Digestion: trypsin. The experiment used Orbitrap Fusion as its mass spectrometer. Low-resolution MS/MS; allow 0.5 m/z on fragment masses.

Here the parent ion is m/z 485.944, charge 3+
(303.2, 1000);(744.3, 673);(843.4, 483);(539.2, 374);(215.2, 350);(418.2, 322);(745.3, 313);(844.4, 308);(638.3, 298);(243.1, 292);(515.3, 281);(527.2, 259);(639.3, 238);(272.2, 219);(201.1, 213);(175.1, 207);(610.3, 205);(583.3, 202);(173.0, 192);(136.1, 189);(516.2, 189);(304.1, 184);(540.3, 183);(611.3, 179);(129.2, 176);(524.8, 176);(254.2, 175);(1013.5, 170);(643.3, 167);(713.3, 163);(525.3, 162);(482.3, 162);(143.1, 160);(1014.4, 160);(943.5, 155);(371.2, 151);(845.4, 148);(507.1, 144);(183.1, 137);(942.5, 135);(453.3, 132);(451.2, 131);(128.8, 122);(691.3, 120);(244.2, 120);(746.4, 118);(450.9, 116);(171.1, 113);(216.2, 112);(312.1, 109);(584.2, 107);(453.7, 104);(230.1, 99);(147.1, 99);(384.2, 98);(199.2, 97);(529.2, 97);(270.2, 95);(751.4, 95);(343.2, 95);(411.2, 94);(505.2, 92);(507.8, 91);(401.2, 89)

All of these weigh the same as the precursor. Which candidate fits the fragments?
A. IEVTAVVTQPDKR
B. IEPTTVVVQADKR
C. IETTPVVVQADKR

Option: A; peptide: IEVTAVVTQPDKR.

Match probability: 99%
Interpreted peaks:
- y1, 175.1
- a2, 215.2
- b2, 243.1
- y2, 303.2
- y3-17, 401.2
- y3, 418.2
- y4, 515.3
- y5, 643.3
- y6, 744.3
- y6 M+1, 745.3
- y7, 843.4
- y7 M+1, 844.4
- y8, 942.5
- y9, 1013.5